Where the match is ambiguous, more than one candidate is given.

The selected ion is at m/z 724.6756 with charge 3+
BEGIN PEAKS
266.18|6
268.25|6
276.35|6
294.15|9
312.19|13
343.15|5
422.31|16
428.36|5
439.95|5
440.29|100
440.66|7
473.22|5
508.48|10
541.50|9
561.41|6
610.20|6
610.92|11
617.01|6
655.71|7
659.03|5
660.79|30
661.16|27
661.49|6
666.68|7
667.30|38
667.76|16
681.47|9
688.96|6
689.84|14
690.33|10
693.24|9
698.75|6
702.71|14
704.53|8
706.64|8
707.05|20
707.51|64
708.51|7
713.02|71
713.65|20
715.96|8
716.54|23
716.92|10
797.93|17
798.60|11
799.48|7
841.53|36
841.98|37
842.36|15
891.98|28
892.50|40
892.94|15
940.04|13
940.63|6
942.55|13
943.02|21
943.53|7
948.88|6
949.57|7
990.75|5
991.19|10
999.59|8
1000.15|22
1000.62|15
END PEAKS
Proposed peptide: SSNTTSYAEESAPSQIKDTR, probability 0.90
Modifications: none; Precursor error: +3.3 ppm; Explained intensity: 15%; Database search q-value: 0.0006
Ions assigned: {"276.35": "y2", "508.48": "y9++", "707.05": "b14++", "716.54": "y13++", "797.93": "y14++", "841.53": "y15++", "940.04": "b18-H2O++", "942.55": "y17++", "948.88": "b18++", "999.59": "y18++ or b19++"}

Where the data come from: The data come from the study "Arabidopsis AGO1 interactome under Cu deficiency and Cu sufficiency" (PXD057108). This sample is of Arabidopsis thaliana origin. Recorded for this sample: strain: Col-0; material: seedlings; time: 12 days growth; extract: Strep-Tactin affinity purification of TST-AGO1 complexes. Proteins were digested with trypsin. Fragmentation by CID; spectra measured on Orbitrap Fusion. Low-resolution MS/MS; allow 0.5 m/z on fragment masses.